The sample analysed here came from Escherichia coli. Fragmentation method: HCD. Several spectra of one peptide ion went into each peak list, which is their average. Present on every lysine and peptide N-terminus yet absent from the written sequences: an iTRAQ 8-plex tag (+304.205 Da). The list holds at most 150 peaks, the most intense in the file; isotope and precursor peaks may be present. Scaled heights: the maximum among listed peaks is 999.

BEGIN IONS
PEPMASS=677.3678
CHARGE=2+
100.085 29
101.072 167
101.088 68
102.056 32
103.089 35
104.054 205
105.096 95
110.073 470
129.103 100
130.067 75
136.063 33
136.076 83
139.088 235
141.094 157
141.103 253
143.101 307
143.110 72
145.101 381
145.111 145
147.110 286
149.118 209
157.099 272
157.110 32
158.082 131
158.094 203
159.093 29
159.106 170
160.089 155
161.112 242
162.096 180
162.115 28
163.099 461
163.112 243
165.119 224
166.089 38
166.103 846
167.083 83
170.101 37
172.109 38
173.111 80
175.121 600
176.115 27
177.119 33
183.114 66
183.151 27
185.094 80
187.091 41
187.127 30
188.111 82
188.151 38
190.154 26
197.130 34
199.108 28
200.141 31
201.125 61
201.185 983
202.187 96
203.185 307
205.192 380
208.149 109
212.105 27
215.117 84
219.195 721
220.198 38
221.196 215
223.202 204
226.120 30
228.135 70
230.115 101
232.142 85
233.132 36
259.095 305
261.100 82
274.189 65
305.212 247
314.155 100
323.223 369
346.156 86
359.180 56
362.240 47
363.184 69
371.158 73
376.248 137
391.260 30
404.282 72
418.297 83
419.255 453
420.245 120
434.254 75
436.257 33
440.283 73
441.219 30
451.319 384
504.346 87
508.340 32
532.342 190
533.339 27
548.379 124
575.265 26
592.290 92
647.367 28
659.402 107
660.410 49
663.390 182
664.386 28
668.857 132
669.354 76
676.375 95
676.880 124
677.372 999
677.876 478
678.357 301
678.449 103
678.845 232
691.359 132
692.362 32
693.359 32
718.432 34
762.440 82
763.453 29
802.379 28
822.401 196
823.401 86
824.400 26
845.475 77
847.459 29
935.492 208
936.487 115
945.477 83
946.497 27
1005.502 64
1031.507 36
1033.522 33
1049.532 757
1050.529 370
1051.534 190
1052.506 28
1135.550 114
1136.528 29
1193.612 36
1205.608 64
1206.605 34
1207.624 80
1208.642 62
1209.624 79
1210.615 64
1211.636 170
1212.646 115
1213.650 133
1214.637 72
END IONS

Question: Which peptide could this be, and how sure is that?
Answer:
1. NLMVTQMGR - 99%

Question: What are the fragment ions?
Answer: 175.121: y1 | 232.142: y2 | 363.184: y3 | 592.290: y5 | 691.359: y6 | 822.401: y7 | 935.492: y8 | 419.255: b1 | 532.342: b2 | 663.390: b3 | 157.110: y1-H2O | 158.094: y1-NH3 | 215.117: y2-NH3 | 346.156: y3-NH3 | 575.265: y5-NH3 | 391.260: a1 | 504.346: a2 | 668.857: precursor-NH3++ | 677.372: precursor++ | 101.072: imm Q | 104.054: imm M | 305.212: tag ion | 533.339: b2 iso1 | 664.386: b3 iso1 | 669.354: precursor-NH3++ iso1 | 677.876: precursor++ iso1 | 692.362: y6 iso1 | 823.401: y7 iso1 | 824.400: y7 iso2 | 936.487: y8 iso1

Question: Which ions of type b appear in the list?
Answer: b1, b2 and b3.